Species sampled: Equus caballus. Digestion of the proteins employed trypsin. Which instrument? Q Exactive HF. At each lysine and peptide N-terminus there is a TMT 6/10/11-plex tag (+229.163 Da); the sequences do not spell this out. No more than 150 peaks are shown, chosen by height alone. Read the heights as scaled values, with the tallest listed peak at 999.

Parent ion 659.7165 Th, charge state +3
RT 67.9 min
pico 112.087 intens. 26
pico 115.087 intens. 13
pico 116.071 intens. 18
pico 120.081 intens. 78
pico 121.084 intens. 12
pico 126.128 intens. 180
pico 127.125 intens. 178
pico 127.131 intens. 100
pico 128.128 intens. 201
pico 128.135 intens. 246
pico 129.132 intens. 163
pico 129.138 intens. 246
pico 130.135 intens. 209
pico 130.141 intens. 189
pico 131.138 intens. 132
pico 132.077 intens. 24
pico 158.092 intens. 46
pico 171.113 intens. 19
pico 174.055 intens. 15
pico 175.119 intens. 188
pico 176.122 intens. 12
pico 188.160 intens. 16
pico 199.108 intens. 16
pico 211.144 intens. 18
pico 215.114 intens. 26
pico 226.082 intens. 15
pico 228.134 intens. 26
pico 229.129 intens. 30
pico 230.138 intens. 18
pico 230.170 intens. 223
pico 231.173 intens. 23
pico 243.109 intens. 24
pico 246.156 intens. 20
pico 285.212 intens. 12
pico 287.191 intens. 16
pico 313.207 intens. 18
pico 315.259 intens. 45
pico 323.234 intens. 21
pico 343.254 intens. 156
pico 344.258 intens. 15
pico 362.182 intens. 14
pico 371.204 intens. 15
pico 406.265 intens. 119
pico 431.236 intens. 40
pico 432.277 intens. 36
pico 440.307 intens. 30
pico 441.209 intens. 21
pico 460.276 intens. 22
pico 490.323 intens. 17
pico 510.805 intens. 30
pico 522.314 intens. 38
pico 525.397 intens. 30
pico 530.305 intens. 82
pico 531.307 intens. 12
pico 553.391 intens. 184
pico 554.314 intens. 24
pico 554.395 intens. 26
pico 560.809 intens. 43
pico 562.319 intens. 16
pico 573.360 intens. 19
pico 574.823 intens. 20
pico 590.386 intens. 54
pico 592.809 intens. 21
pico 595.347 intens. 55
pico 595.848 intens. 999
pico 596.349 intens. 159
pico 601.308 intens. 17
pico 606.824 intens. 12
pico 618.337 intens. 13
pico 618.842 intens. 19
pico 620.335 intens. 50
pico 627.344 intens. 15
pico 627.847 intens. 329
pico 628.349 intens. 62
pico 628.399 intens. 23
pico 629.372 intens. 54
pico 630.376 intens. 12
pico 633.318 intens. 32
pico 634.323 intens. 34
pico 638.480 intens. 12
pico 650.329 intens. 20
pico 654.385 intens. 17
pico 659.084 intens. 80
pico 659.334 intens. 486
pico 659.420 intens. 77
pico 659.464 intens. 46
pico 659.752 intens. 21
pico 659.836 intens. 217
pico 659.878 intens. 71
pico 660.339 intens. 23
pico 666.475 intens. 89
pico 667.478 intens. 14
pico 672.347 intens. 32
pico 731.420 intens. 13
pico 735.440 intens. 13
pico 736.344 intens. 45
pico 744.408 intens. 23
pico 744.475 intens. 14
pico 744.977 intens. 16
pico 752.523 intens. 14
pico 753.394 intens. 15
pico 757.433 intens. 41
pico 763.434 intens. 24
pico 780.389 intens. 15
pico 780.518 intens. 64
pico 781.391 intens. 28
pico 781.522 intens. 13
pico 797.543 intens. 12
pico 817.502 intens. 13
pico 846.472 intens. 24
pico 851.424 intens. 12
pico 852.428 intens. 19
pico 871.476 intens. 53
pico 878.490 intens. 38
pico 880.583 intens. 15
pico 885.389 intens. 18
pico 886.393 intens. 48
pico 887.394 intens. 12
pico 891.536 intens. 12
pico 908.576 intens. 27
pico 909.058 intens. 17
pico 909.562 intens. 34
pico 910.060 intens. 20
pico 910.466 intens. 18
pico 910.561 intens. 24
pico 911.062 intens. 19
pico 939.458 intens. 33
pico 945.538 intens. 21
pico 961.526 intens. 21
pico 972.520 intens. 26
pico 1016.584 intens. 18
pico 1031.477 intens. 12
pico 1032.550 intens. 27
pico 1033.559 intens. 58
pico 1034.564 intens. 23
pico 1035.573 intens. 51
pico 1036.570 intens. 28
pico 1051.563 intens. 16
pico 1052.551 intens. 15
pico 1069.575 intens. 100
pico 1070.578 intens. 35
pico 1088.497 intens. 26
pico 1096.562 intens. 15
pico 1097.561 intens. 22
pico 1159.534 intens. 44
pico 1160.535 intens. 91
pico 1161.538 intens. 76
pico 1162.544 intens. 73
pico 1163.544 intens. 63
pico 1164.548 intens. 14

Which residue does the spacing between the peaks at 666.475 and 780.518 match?
A residue mass of 114.043, that of asparagine (N), matches the observed gap of 114.043.

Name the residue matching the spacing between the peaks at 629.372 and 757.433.
Observed difference: 128.061. Matching residue: glutamine (Q). Residue mass: 128.059.

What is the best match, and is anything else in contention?
1. LPILNQPTNQVVANAR (very strong)

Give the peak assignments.
mz,ion
128.135,tag reporter
129.138,tag reporter
230.170,intact tag
130.135,tag reporter
128.128,tag reporter
130.141,tag reporter
175.119,y1
553.391,b3
126.128,tag reporter
127.125,tag reporter
129.132,tag reporter
343.254,b1
131.138,tag reporter
1069.575,y10
127.131,tag reporter
666.475,b4
530.305,y5
780.518,b5
629.372,y6
871.476,y8
158.092,y1-NH3
315.259,a1
757.433,y7
431.236,y4
1070.578,y10 M+1
440.307,b2
525.397,a3
229.129,y2-NH3
908.576,b6
972.520,y9
112.087,immonium R-NH3
554.395,b3 M+1
231.173,intact tag M+1
441.209,int. NQPT
246.156,y2
1051.563,y10-H2O
344.258,b1 M+1
1052.551,y10-NH3
880.583,a6
752.523,a5
667.478,b4 M+1
781.522,b5 M+1
638.480,a4
531.307,y5 M+1
630.376,y6 M+1
176.122,y1 M+1

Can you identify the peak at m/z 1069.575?
m/z 1069.575 corresponds to y10, i.e. the last 10 residues (PTNQVVANAR), charge 1+.

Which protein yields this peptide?
Perilipin-2 (PLIN2, A0A9L0SIZ7), residues 216 to 231; it is shared, with other genes numbering 1.